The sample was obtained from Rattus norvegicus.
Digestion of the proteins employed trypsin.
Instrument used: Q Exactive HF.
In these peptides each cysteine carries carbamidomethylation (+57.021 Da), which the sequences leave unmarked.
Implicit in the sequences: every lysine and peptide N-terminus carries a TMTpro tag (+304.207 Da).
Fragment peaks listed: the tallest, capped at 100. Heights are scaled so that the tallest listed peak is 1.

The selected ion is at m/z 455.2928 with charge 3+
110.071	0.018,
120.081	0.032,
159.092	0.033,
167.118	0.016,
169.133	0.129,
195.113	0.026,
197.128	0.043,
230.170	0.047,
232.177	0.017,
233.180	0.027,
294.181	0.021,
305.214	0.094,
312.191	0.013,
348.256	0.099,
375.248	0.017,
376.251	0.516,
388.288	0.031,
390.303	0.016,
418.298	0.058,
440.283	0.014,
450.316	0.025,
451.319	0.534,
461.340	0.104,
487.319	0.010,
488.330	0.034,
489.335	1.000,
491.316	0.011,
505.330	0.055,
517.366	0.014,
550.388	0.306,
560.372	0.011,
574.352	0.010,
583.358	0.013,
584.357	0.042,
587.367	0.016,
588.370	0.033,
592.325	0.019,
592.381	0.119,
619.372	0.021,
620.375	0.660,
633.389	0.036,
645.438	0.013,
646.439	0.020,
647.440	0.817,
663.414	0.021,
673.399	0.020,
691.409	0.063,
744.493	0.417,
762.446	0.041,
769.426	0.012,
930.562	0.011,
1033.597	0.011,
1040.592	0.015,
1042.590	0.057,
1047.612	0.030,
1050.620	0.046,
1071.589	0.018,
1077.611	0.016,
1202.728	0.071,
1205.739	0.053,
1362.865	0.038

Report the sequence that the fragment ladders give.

Precursor m/z 455.2928, charge 3+, neutral mass 1362.857 Da.

y ions in order from the C-terminus, measured from water plus a proton (19.018):
y1 451.319: +432.301 = K(+304.21)
y2 550.388: +99.069 = V
y3 647.440: +97.052 = P
y4 744.493: +97.053 = P
Subtracting the last y ion from MH+: 619.37 = residues left unassigned

b-ion series, N-terminus onward, starting at 1.007 (a proton):
b1 376.251: +375.244 = A with the terminal +304.21
b2 489.335: +113.084 = L/I
b3 620.375: +131.040 = M

ALMPPVK, calculated mass 1362.855 Da, is the peptide that was matched. These steps cannot tell L from I.

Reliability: almost certain, 99%
Fragment ions: internal PP-CO at 167.118 | internal PV-CO at 169.133 | internal PP at 195.113 | internal PV at 197.128 | internal PPV at 294.181 | cleaved tag at 305.214 | a1 at 348.256 | b1 at 376.251 | y1 at 451.319 | a2 at 461.340 | b2 at 489.335 | y2 at 550.388 | a3 at 592.381 | b3 at 620.375 | y3 at 647.440 | y4 at 744.493